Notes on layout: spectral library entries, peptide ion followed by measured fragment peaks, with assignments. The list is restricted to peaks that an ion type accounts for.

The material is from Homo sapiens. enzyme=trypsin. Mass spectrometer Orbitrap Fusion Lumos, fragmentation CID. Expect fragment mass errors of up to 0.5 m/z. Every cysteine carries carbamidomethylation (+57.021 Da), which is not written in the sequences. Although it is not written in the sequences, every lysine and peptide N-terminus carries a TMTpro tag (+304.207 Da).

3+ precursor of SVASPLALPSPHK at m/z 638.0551
294.8/166(y2++) 343.1/637(y3++) 430.2/500(b6++)
435.2/646(y5++) 451.2/188(y1) 465.8/408(b7++)
491.7/322(y6++) 527.1/75(y7++) 562.2/190(b3)
588.3/171(y2) 605.2/79(b10-H2O++) 649.3/254(b4)
685.4/293(y3) 711.9/74(y11++) 731.3/105(b12++)
859.4/151(b6) 869.6/999(y5) 930.4/301(b7)
931.4/85(b7 13C) 1043.5/630(b8) 1044.6/131(b8 13C)
Assignment confidence: very high, 99%

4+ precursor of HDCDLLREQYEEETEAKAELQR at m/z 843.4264
416.5/234(y3) 560.4/168(y7++) 739.9/139(y10++)
832.4/434(b4) 882.5/168(b11++) 938.9/823(y20+++ or b12-NH3++)
950.6/88(y13++) 985.9/416(b19+++) 1011.7/205(b13++)
1066.7/999(b21+++) 1126.6/141(b15++)
Assignment confidence: very high, 99%

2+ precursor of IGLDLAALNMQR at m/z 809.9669
390.2/136(a1) 418.2/307(b1) 475.3/136(b2)
531.1/57(y4-NH3) 548.3/119(y4) 588.2/140(b3)
661.3/89(y5) 703.3/760(b4) 704.2/38(b4 13C)
732.1/177(y6) 785.3/72(y7-H2O) 798.3/52(b5-H2O)
800.7/263(prec-H2O++) 803.4/140(y7) 816.5/50(b5)
887.4/169(b6) 916.4/999(y8) 917.5/71(y8 13C)
958.4/198(b7) 1031.4/202(y9) 1071.6/114(b8)
1144.5/91(y10) 1185.6/84(b9) 1201.5/613(y11)
1202.4/118(y11 13C) 1316.8/49(b10) 1444.6/146(b11)
Assignment confidence: very high, 99%

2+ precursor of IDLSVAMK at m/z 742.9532
390.1/107(a1) 418.2/361(b1) 451.3/609(y1)
533.3/999(b2) 582.3/430(y2) 646.3/373(b3)
653.3/558(y3) 715.3/65(b4-H2O) 733.7/597(prec-H2O++)
752.3/116(y4) 814.3/227(b5-H2O) 832.3/245(b5)
839.3/415(y5) 903.5/486(b6) 952.4/654(y6)
953.2/139(y6 13C) 1034.5/257(b7) 1067.6/611(y7)
Assignment confidence: very high, 99%